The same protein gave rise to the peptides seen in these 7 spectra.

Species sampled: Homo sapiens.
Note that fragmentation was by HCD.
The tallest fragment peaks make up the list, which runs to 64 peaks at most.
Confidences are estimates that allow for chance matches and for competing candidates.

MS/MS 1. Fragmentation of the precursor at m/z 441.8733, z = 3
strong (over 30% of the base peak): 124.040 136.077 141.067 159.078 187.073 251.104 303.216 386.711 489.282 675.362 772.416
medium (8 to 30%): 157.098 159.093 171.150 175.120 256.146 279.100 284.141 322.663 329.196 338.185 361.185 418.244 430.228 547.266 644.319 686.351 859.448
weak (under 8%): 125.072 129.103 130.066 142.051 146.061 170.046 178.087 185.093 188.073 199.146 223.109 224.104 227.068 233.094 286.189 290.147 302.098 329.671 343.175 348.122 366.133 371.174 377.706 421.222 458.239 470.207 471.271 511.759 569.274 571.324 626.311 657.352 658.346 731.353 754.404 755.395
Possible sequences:
* GEDYSPWADRK - high
Identified fragments: 129.103 y1-H2O | 136.077 imm Y | 157.098 int SP-CO | 159.078 a2 | 159.093 imm W | 185.093 int SP | 187.073 b2 | 223.109 int YS-CO | 233.094 int YS-H2O | 251.104 int YS | 256.146 int PW-CO | 279.100 int DY | 284.141 int PW | 286.189 y2-NH3 | 302.098 b3 | 303.216 y2 | 329.671 y5-NH3++ | 338.185 y5++ | 343.175 int ADR | 348.122 int DYS-H2O | 366.133 int DYS | 371.174 int SPW | 377.706 y6-H2O++ | 386.711 y6++ | 418.244 y3 | 421.222 y7-H2O++ | 430.228 y7++ | 470.207 int PWAD | 471.271 y4-H2O | 489.282 y4 | 511.759 y8++ | 569.274 y9++ | 626.311 int PWADR | 657.352 y5-H2O | 675.362 y5 | 754.404 y6-H2O | 755.395 y6-NH3 | 772.416 y6 | 859.448 y7

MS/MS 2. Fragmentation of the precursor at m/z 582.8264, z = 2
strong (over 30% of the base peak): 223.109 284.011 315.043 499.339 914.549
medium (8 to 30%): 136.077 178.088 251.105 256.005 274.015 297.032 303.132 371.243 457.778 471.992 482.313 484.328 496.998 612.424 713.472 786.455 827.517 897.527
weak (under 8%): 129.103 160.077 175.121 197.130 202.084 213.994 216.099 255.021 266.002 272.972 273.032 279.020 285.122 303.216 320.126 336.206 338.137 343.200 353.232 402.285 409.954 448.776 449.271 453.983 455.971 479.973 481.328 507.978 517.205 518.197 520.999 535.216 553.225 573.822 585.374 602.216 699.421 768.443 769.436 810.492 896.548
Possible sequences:
* SYSNTLPVRK - high
Identified fragments: 129.103 y1-H2O | 136.077 imm Y | 197.130 int PV | 202.084 int SN | 216.099 int NT | 223.109 a2 | 251.105 b2 | 285.122 int SNT-H2O | 303.132 int SNT | 303.216 y2 | 320.126 b3-H2O | 338.137 b3 | 353.232 int PVR | 402.285 y3 | 448.776 y8-H2O++ | 457.778 y8++ | 481.328 y4-H2O | 482.313 y4-NH3 | 499.339 y4 | 535.216 b5-H2O | 553.225 b5 | 573.822 prec-H2O++ | 612.424 y5 | 713.472 y6 | 810.492 y7-NH3 | 827.517 y7 | 897.527 y8-NH3 | 914.549 y8

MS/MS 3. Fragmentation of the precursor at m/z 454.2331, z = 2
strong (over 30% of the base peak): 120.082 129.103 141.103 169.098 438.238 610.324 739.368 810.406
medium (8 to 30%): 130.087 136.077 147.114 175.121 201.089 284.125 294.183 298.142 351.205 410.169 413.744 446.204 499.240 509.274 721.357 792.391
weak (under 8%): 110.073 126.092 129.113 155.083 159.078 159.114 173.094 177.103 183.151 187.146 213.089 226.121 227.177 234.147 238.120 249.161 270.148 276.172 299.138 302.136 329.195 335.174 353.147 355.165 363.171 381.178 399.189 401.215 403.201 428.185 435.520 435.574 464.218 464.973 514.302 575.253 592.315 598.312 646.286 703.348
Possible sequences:
* PAQ[+0.9840]TASGFK - high
Identified fragments: 120.082 imm F | 129.103 y1-H2O | 130.087 y1-NH3 | 141.103 a2 | 147.114 y1 | 155.083 int TA-H2O | 159.078 int AS | 169.098 b2 | 173.094 int TA | 201.089 int AQ[+0.9840] | 270.148 a3 | 276.172 y2-H2O | 284.125 int AQ[+0.9840]T-H2O | 294.183 y2 | 298.142 b3 | 302.136 int AQ[+0.9840]T | 351.205 y3 | 363.171 int ASGF | 381.178 b4-H2O | 399.189 b4 | 438.238 y4 | 509.274 y5 | 592.315 y6-H2O | 610.324 y6 | 721.357 y7-H2O | 739.368 y7 | 792.391 y8-H2O | 810.406 y8

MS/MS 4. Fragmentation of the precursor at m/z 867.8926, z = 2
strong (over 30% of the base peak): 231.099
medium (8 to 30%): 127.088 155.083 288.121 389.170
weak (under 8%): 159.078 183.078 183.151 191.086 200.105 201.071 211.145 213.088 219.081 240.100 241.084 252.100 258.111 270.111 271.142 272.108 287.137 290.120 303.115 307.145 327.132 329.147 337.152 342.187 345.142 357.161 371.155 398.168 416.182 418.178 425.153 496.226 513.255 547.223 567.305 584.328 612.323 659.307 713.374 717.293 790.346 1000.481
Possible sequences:
* MSAQESTPIMNGVTGPD - high
Identified fragments: 127.088 int GP-CO | 155.083 int GP | 159.078 int SA | 183.151 int PI-CO | 191.086 a2 | 200.105 int AQ | 201.071 b2-H2O | 211.145 int PI | 213.088 y2-H2O | 219.081 b2 | 231.099 y2 | 240.100 int QE-H2O | 258.111 int QE | 270.111 y3-H2O | 271.142 int NGV | 272.108 b3-H2O | 287.137 int SAQ | 288.121 y3 | 290.120 b3 | 303.115 int MNG | 327.132 int QES-H2O | 329.147 int AQE | 342.187 int PIM | 345.142 int QES | 371.155 y4-H2O | 389.170 y4 | 416.182 int SAQE | 418.178 b4 | 513.255 int PIMNG | 547.223 b5 | 612.323 int PIMNGV | 659.307 y7 | 717.293 b7-H2O | 790.346 y8 | 1000.481 y10

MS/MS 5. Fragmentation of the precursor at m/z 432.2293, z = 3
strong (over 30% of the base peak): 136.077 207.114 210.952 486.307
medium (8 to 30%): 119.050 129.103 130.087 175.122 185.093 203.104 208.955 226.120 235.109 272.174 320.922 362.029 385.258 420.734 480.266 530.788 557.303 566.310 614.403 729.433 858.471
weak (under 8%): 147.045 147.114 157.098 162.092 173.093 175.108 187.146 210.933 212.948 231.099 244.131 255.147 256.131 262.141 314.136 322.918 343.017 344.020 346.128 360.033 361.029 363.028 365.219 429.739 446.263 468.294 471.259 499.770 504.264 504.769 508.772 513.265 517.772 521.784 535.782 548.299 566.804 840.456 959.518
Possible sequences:
* YATTEN[+0.9840]KTLPR - high
Identified fragments: 136.077 imm Y | 173.093 int AT | 175.108 int TT-CO | 175.122 y1 | 185.093 int TT-H2O | 203.104 int TT | 207.114 a2 | 231.099 int TE | 235.109 b2 | 244.131 int N[+0.9840]K | 255.147 y2-NH3 | 272.174 y2 | 346.128 int TEN[+0.9840] | 365.219 y6++ | 385.258 y3 | 420.734 y7-H2O++ | 429.739 y7++ | 468.294 y4-H2O | 471.259 y8-H2O++ | 480.266 y8++ | 486.307 y4 | 521.784 y9-H2O++ | 530.788 y9++ | 557.303 y10-H2O++ | 566.310 y10++ | 614.403 y5 | 729.433 y6 | 840.456 y7-H2O | 858.471 y7 | 959.518 y8

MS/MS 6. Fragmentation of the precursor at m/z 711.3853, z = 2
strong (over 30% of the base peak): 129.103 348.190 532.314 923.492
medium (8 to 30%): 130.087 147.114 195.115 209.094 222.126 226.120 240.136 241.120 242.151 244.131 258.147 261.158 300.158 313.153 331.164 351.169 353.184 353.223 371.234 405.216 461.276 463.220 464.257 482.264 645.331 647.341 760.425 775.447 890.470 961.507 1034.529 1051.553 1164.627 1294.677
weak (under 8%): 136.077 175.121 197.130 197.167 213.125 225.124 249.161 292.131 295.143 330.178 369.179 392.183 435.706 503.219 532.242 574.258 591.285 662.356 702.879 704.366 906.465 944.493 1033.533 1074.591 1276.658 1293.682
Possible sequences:
* KELQYIDAISNK - fairly high
Identified fragments: 129.103 y1-H2O | 130.087 y1-NH3 | 136.077 imm Y | 147.114 y1 | 240.136 b2-H2O | 241.120 b2-NH3 | 242.151 int LQ | 244.131 y2-NH3 | 258.147 b2 | 261.158 y2 | 292.131 int QY | 300.158 int IDA | 330.178 y3-H2O | 331.164 y3-NH3 | 348.190 y3 | 353.223 b3-H2O | 371.234 b3 | 392.183 int YID | 405.216 int LQY | 461.276 y4 | 463.220 int YIDA | 482.264 b4-NH3 | 532.314 y5 | 645.331 b5-NH3 | 647.341 y6 | 662.356 b5 | 702.879 prec-NH3++ | 760.425 y7 | 775.447 b6 | 890.470 b7 | 906.465 y8-NH3 | 923.492 y8 | 961.507 b8 | 1033.533 y9-H2O | 1034.529 y9-NH3 | 1051.553 y9 | 1074.591 b9 | 1164.627 y10 | 1276.658 y11-NH3 | 1293.682 y11 | 1294.677 y11 13C

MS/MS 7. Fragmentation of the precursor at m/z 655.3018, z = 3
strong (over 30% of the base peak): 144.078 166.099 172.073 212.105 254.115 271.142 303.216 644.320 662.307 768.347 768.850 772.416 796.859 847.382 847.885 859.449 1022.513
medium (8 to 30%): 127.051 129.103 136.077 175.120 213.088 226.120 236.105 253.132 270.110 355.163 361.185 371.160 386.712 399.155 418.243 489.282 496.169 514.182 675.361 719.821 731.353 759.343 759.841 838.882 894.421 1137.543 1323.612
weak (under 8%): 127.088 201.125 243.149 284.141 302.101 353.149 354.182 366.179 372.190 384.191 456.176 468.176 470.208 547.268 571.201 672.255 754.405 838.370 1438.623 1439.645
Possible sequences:
* NGVTGPDGEDYSPWADRK - high
Identified fragments: 129.103 y1-H2O | 136.077 imm Y | 144.078 a2 | 172.073 b2 | 201.125 int VT | 213.088 int PD | 243.149 a3 | 253.132 b3-H2O | 254.115 b3-NH3 | 270.110 int GPD | 271.142 b3 | 284.141 int PW | 302.101 int DGE | 303.216 y2 | 354.182 b4-H2O | 355.163 b4-NH3 | 371.160 int TGPD | 372.190 b4 | 386.712 y6++ | 399.155 int PDGE | 418.243 y3 | 470.208 int PWAD | 489.282 y4 | 514.182 int PDGED | 662.307 y11++ | 675.361 y5 | 719.821 y12++ | 754.405 y6-H2O | 759.343 y13-H2O++ | 759.841 y13-NH3++ | 768.347 y13++ | 768.850 y13++ 13C | 772.416 y6 | 796.859 y14++ | 838.370 y15-H2O++ | 847.382 y15++ | 847.885 y15++ 13C | 859.449 y7 | 1022.513 y8 | 1137.543 y9 | 1323.612 y11 | 1438.623 y12

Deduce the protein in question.
BAR/IMD domain-containing adapter protein 2 (BAIAP2, Q9UQB8).

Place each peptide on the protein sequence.
KELQYIDAISNK (160-171), MSAQESTPIMNGVTGPD (290-306), NGVTGPDGEDYSPWADRK (300-317), GEDYSPWADRK (307-317), SYSNTLPVRK (336-345), YATTENKTLPR (353-363), PAQTASGFK (479-487).

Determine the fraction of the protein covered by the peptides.
The peptides cover 70 of the 552 residues, i.e. 13%.